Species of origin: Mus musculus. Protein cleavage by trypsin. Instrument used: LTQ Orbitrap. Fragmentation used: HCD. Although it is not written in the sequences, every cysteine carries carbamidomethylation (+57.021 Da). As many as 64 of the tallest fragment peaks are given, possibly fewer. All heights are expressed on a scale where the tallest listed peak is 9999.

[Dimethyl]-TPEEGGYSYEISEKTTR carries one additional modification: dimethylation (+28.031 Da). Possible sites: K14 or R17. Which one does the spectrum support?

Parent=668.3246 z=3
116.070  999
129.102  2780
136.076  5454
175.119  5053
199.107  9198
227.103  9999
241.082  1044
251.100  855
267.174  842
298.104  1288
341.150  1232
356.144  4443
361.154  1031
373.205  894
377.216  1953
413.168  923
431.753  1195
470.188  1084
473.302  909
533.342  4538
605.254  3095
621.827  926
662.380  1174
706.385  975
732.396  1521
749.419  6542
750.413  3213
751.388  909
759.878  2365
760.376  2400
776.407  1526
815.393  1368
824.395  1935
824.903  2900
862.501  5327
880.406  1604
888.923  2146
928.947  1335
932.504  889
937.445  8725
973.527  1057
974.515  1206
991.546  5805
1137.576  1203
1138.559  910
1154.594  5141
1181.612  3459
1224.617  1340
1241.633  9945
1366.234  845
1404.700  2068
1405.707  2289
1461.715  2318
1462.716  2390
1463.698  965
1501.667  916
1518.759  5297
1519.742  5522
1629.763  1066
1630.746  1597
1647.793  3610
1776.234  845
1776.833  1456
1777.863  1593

The modification resides on K14; written in full, [Dimethyl]-TPEEGGYSYEISEK[Dimethyl]TTR. Placement on K14 fits y1 at 175.119 and y3 at 377.216; placement on R17 does not.

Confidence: probable, 90%
Annotated peaks: immonium Y = 136.076; y1 = 175.119; int. PE-CO = 199.107; int. PE = 227.103; y4++ = 267.174; int. PEE = 356.144; y3 = 377.216; int. PEEG = 413.168; y7++ = 431.753; int. PEEGG = 470.188; y4 = 533.342; y5 = 662.380; y6-NH3 = 732.396; y6 = 749.419; y13++ = 759.878; y13++ 13C = 760.376; y14-H2O++ = 815.393; y14++ = 824.395; y14++ 13C = 824.903; y7 = 862.501; y15-NH3++ = 880.406; y15++ = 888.923; y16-NH3++ = 928.947; y16++ = 937.445; y8-H2O = 973.527; y8-NH3 = 974.515; y8 = 991.546; y9-NH3 = 1137.576; y9 = 1154.594; y10-NH3 = 1224.617; y10 = 1241.633; y11 = 1404.700; y11 13C = 1405.707; y12 = 1461.715; y12 13C = 1462.716; y13 = 1518.759; y14-H2O = 1629.763; y14-NH3 = 1630.746; y14 = 1647.793; y15 = 1776.833